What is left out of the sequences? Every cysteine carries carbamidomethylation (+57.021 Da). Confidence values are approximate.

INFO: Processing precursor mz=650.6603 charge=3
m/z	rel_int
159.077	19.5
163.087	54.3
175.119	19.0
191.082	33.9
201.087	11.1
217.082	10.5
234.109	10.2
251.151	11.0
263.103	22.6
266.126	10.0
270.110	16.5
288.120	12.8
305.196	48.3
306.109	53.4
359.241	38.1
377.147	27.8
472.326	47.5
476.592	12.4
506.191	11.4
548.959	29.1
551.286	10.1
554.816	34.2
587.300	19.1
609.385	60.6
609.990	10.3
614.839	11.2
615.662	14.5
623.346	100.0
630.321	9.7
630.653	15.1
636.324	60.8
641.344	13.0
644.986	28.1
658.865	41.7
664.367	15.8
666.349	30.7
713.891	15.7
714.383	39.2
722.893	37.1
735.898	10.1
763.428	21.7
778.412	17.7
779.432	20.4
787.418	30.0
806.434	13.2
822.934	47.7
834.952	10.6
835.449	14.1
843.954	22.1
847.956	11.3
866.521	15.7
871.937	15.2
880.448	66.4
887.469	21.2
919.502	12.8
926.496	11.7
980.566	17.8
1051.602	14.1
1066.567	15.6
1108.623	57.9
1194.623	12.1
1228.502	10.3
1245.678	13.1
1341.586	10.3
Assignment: (carb)-FDAEQAHGANSGIHIALR (80%) / none of these (20%)
Explained peaks:
- y12++, 623.346
- y17++, 880.448
- y5, 609.385
- y11, 1108.623
- a1, 163.087
- b2, 306.109
- y5++, 305.196
- y16++, 822.934
- y4, 472.326
- y13++, 658.865
- y14-NH3++, 714.383
- y3, 359.241
- y14++, 722.893
- y11++, 554.816
- b1, 191.082
- y15++, 787.418
- y16+++, 548.959
- parent-NH3+++, 644.986
- b3, 377.147
- y17+++, 587.300
- y1, 175.119
- y9, 980.566
- y15-H2O++, 778.412
- y14-H2O++, 713.891
- y8, 866.521
- y17-NH3++, 871.937
- y10, 1051.602
- y12, 1245.678
- b4, 506.191
- y12-NH3++, 614.839
- int. AE, 201.087
- int. IH, 251.151
- b13, 1341.586
- b12, 1228.502
- int. AHG, 266.126

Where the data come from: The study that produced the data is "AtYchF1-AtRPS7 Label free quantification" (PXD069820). Taxon: Arabidopsis thaliana. Label-free proteomics of Arabidopsis seedlings overexpressing AtYchF1 or AtRPS7 in their respective knockdown mutant backgrounds. Lines expressing interaction-deficient mutant forms are included to assess the functional significance of the YchF1–RPS7 interaction, with Columbia wild type as a control. Enzyme used for proteolysis: trypsin. Tandem mass spectra were obtained on Orbitrap Fusion Lumos by means of HCD fragmentation.